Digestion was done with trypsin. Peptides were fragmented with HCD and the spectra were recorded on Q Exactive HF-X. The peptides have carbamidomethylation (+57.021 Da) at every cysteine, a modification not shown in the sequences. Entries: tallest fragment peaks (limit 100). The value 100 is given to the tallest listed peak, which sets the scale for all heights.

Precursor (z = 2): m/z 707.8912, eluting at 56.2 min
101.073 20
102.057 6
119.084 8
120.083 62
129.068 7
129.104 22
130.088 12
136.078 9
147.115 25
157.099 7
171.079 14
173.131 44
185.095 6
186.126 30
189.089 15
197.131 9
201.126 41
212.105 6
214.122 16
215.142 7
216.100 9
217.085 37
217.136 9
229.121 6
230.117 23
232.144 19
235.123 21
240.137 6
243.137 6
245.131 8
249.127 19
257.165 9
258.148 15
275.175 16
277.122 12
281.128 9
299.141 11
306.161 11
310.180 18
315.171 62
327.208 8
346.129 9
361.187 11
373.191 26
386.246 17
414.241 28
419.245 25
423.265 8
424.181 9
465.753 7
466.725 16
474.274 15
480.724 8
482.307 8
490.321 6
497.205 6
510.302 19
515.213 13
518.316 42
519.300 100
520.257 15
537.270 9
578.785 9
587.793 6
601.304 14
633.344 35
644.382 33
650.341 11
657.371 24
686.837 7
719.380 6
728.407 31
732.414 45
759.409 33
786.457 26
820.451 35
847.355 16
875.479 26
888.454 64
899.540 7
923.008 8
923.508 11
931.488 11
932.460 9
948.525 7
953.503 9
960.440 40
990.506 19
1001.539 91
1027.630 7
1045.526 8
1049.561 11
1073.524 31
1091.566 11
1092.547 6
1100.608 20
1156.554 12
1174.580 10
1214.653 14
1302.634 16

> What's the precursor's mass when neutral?
The value is 1413.768 Da, the product of (m/z − 1.00728) and 2.

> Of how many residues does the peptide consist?
Residues: 13.

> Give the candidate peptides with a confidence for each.
#1 SLNVLEDGILEGR: secure, 99%

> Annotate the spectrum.
102.057 -> imm. E, 173.131 -> a2, 201.126 -> b2, 232.144 -> y2, 315.171 -> b3, 327.208 -> int. LNV, 361.187 -> y3, 386.246 -> a4, 414.241 -> b4, 474.274 -> y4, 510.302 -> b5-NH3, 644.382 -> y6, 759.409 -> y7, 888.454 -> y8, 1001.539 -> y9, 1100.608 -> y10, 1214.653 -> y11
Likely also present: TDEESRELLTQLGMPFQK (3+, m/z 708.03): 147.115 -> y1, 217.085 -> b2, 275.175 -> y2, 346.129 -> b3, 519.300 -> y4, 650.341 -> y5, 820.451 -> y7, 847.355 -> b7, 960.440 -> b8, 1049.561 -> y9, 1073.524 -> b9, 1174.580 -> b10, 1302.634 -> b11